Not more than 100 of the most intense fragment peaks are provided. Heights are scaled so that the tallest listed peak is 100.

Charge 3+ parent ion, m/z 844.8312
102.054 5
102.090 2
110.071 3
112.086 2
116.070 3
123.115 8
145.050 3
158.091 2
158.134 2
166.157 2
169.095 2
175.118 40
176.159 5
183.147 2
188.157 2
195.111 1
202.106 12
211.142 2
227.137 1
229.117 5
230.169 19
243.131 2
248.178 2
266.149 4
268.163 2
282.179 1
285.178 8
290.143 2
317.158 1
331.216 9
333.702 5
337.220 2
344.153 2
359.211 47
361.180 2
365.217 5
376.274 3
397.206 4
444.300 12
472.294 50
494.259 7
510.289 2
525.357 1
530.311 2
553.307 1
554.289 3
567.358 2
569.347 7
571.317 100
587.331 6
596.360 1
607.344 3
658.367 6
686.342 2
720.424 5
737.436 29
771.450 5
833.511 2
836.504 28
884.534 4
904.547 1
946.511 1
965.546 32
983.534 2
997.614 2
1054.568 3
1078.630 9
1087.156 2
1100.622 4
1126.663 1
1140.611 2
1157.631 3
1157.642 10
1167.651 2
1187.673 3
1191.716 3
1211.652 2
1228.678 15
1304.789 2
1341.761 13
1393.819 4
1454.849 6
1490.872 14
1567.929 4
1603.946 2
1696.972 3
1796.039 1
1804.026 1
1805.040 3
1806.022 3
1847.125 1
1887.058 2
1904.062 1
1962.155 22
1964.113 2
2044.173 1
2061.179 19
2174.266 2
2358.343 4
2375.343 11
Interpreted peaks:
y5+	571.317
b2+	472.294
b1+	359.211
y1+	175.118
b7+	965.546
b5+	737.436
b6+	836.504
b15+	1962.155
y18+	2061.179
whole tag	230.169
y10+	1228.678
y11+	1341.761
a2+	444.300
y9+	1157.642
b8+	1078.630
a1+	331.216
internal-PPAVE	494.259
b3+	569.347
y12+	1454.849
internal-GGK(tmt)D	587.331
internal-VE	229.117
internal-PPAV	365.217
E immonium	102.054
y13+	1567.929
b19+	2358.343
internal-PAVE	397.206
y8+	1100.622
internal-PPA	266.149
b9+	1191.716
y14+	1696.972
internal-PPAVEL	607.344
y5-NH3+	554.289
y2+	290.143
y19+	2174.266
internal-PA	169.095
y6+	686.342
y3-NH3+	344.153
y3+	361.180
internal-LP-CO	183.147
y1-NH3+	158.091
y10-NH3+	1211.652
internal-EL	243.131
y17+	1964.113
internal-LP	211.142
R-NH3 immonium	112.086
internal-PAVEL	510.289
b10+	1304.789
internal-GK(tmt)D	530.311
y9-NH3+	1140.611
internal-PAV	268.163
internal-PP	195.111
internal-PLA	282.179
y15+	1796.039
y5-H2O+	553.307
b14+	1847.125
Candidate: (tmt)-ELPPAVELLLAGGK(tmt)DPLADR
Assignment confidence: firm
Calculated monoisotopic mass: 2531.4729 Da; Mass error: -0.4 ppm; Matched intensity: 79%; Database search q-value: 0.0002; Measured neutral mass: 2531.472 Da; Order taken from the database: P4-A5, G13-K14, P16-L17

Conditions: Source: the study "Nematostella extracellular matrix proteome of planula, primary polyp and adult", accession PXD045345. The sample was sourced from Nematostella vectensis. Sample conditions: material: decellularized mesoglea (extracellular matrix). The protease used was trypsin. Measurements were performed with Q Exactive as the instrument.